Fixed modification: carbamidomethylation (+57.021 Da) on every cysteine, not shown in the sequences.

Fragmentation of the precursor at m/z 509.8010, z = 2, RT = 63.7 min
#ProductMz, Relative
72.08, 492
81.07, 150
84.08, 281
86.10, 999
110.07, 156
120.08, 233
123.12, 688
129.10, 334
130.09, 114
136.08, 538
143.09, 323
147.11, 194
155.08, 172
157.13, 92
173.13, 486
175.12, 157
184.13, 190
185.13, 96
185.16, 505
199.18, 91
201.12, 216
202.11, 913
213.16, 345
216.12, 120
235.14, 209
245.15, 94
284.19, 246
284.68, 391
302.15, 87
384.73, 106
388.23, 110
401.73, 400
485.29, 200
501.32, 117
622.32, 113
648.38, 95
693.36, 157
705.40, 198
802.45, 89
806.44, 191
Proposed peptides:
1) VLLAAFQEK - almost certain, 99%
Modifications: none; Formula: C48H79N11O13; Precursor error: +1.5 ppm; Bonds covered: 4 of 8; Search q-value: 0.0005; Protein: Protein mono-ADP-ribosyltransferase PARP9 (Parp9, Q8CAS9); Order not fixed by the main ion series: V1-L2, A5-E8
Annotation: y1+ at 147.11 | y5+ at 622.32 | y6+ at 693.36 | y7+ at 806.44 | b2+ at 213.16 | y1-H2O+ at 129.10 | y1-NH3+ at 130.09 | a2+ at 185.16 | V immonium at 72.08 | K-NH3 immonium at 84.08 | L/I immonium at 86.10 | F immonium at 120.08
Apparently also in the isolation window: DTPGFIVNR, charge 2, m/z 509.77; its peaks: y1+ at 175.12 | y3+ at 388.23 | y4+ at 501.32 | y5+ at 648.38 | y6+ at 705.40 | y7+ at 802.45

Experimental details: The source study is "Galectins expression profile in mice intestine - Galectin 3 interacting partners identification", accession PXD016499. This sample is of Mus musculus origin. Recorded for this sample: strain: C57BL/6; material: jejunum enterocytes. Digestion enzyme: trypsin. Fragmentation type: HCD.